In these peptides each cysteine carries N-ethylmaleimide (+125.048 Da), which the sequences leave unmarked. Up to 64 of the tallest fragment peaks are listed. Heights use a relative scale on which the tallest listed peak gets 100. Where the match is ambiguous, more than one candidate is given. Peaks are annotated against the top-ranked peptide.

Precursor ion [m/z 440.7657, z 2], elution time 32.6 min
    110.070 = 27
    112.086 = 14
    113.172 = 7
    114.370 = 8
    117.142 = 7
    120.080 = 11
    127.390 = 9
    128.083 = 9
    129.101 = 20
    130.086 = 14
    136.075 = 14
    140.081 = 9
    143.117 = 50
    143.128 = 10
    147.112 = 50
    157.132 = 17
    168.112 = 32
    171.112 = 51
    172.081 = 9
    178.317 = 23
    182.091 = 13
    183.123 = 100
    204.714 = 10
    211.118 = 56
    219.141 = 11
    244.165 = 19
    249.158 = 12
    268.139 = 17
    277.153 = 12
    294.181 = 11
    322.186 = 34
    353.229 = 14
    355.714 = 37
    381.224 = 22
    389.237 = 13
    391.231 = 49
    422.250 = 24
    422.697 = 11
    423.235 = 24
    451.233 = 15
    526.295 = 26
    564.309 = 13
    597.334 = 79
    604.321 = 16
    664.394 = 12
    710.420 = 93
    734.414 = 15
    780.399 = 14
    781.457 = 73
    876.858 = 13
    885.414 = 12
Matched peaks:
| m/z | ion |
|---|---|
| 147.112 | y1 +K |
| 389.237 | y3 +LE |
| 526.295 | y4 +H |
| 597.334 | y5 +A |
| 710.420 | y6 +I |
| 355.714 | y6(2+) |
| 781.457 | y7 +A |
| 391.231 | y7(2+) |
| 171.112 | b2 +VA |
| 734.414 | b7 |
| 129.101 | y1-H2O |
| 130.086 | y1-NH3 |
| 143.117 | a2 |
| 322.186 | int. IAH |
| 110.070 | H immonium |
ID: VAIAHLEK
Confidence: 0.99
PTMs: none; Chemical formula: C40H69N11O11; Calculated monoisotopic mass: 879.5178 Da; Precursor error: -1.1 ppm; Explained intensity: 50%; Backbone bonds with an ion: 6 of 7; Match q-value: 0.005; Neutral mass: 879.517 Da; Residues the ladder does not order: L6-E7

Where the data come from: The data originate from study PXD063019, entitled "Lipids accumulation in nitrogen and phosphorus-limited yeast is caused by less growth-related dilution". The study covers Yarrowia lipolytica and Rhodotorula toruloides. Sample conditions: strain: IFO0880; material: cells; method: label-free data-dependent acquisition, Orbitrap Fusion Lumos. Protein cleavage by trypsin. Fragmented using HCD.